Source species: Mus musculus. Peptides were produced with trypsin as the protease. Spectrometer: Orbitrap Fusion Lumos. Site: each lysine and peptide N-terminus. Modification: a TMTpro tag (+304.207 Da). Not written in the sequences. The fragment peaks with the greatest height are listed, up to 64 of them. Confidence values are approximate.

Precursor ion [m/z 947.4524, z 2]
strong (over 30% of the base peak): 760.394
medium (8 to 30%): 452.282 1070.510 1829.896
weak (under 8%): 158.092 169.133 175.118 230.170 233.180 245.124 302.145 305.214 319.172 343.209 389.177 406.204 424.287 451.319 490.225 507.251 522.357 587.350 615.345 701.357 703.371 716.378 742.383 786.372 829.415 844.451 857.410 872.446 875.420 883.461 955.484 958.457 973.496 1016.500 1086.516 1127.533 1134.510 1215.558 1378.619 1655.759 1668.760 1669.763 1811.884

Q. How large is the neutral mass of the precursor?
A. Neutral mass = 2 × (m/z − 1.00728) = 1892.890 Da.

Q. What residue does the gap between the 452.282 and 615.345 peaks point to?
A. That is a gap of 163.063, so it matches tyrosine (Y) (residue mass 163.063).

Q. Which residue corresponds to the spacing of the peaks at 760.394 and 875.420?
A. It works out to 115.026, which fits asparagine (N) with deamidation (residue mass 115.027).

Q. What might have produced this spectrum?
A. FYEQM[+15.9949]N[+0.9840]GPVTSGSR
Posterior probability: 99%
Next best: none found

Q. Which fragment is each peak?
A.
- 760.394: y8
- 452.282: b1
- 1070.510: b6-CH4SO
- 875.420: y9
- 424.287: a1
- 615.345: b2
- 742.383: y8-H2O
- 872.446: b4
- 406.204: y4
- 305.214: tag ion
- 175.118: y1
- 1378.619: y13-CH4SO
- 587.350: a2
- 703.371: y7
- 857.410: y9-H2O
- 507.251: y5
- 1134.510: b6
- 490.225: y5-NH3
- 319.172: y3
- 958.457: y10-CH4SO
- 844.451: a4
- 1086.516: y11-CH4SO
- 955.484: b5-CH4SO
- 389.177: y4-NH3
- 1127.533: b7-CH4SO
- 1215.558: y12-CH4SO
- 245.124: y2-NH3
- 158.092: y1-NH3
- 302.145: y3-NH3

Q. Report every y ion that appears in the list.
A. y1, y3, y4, y5, y7, y8 and y9.

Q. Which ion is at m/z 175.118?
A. m/z 175.118 is assigned as y1, that is, the last residue (R), charge 1+.

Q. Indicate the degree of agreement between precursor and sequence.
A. Theoretical m/z = 947.4522, thus error = +0.2 ppm.